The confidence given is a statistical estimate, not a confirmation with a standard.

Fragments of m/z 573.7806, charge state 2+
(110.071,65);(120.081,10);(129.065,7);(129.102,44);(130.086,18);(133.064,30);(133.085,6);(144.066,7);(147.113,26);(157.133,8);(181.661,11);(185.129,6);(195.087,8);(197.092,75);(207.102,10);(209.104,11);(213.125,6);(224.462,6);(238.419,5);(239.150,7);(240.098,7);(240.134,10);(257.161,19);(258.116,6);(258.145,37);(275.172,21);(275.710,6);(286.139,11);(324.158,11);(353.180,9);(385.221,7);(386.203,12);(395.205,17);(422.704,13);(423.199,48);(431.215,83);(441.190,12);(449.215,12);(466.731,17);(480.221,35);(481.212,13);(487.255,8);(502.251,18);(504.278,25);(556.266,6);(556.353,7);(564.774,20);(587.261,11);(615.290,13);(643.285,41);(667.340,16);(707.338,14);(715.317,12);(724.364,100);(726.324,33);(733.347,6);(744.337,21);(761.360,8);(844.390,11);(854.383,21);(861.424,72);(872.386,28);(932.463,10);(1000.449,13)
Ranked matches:
1. [Acetyl]-TAAHGYTQQK (confidence 99%)
Monoisotopic mass: 1145.5465 Da
Bond coverage: 9 of 9
Protein match: Copper-sensing transcriptional repressor RicR (ricR, O07434)
Location: 2-11
Taxon: Mycobacterium tuberculosis
Observed mass: 1145.547 Da
Annotation: imm H 110.07, y1-H2O 129.10, y1-NH3 130.09, b1 144.07, y1 147.11, int HG 195.09, b2-H2O 197.09, int AH 209.10, y2-H2O 257.16, a3 258.15, y2 275.17, b3 286.14, y3-H2O 385.22, y3-NH3 386.20, a4 395.21, y7-NH3(2+) 422.70, b4 423.20, y7(2+) 431.22, y8(2+) 466.73, b5 480.22, y4-NH3 487.26, y9(2+) 502.25, y4 504.28, precursor-H2O(2+) 564.77, a6 615.29, b6 643.29, y5 667.34, y6-NH3 707.34, y6 724.36, b7-H2O 726.32, b7 744.34, y7-NH3 844.39, b8-H2O 854.38, y7 861.42, b8 872.39, y8 932.46, b9 1000.45

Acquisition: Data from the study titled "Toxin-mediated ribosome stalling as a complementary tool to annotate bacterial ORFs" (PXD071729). Source organism: Mycobacterium tuberculosis H37Rv. Proteins were proteolysed with trypsin. Measured on Orbitrap Eclipse.